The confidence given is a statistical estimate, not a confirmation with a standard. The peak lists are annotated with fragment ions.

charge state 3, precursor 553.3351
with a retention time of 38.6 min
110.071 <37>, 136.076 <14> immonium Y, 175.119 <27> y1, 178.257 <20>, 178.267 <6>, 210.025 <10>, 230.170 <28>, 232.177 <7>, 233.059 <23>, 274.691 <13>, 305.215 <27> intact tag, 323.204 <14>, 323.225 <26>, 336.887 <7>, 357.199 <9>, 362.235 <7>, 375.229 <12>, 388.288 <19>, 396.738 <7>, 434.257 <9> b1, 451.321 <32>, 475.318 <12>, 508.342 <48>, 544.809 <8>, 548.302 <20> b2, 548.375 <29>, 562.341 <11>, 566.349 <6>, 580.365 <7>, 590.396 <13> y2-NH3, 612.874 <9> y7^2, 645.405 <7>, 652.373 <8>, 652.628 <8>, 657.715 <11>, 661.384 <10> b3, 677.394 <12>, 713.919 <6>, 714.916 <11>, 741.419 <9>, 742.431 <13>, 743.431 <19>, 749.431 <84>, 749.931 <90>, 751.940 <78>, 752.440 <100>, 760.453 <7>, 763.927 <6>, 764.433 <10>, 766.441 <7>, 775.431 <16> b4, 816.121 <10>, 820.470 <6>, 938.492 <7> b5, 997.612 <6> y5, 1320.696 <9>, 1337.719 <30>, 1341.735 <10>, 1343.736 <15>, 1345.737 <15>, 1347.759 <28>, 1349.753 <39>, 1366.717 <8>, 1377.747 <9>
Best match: [TMTpro]-ENINYLK[TMTpro]R - 90%
Mods: a TMTpro tag on the N-terminus and a TMTpro tag on K7
Formula: C62[13C]14H126N16[15N]4O20
Calculated mass: 1656.9808 Da
Share of listed intensity explained: 13%
Protein: Acetyl-CoA carboxylase 2 (Acacb, E9Q4Z2)
Residues: 2391-2398
Measured neutral mass: 1656.983 Da

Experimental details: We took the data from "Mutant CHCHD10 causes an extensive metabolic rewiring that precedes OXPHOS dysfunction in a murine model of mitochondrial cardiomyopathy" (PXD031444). The sample was sourced from Mus musculus. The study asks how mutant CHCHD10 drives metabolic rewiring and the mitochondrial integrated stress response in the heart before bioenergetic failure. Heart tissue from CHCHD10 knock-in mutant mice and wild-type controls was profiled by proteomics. Sample details: material: heart. Digestion: trypsin. The fragmentation method was HCD, and the measurements were made on Orbitrap Fusion Lumos.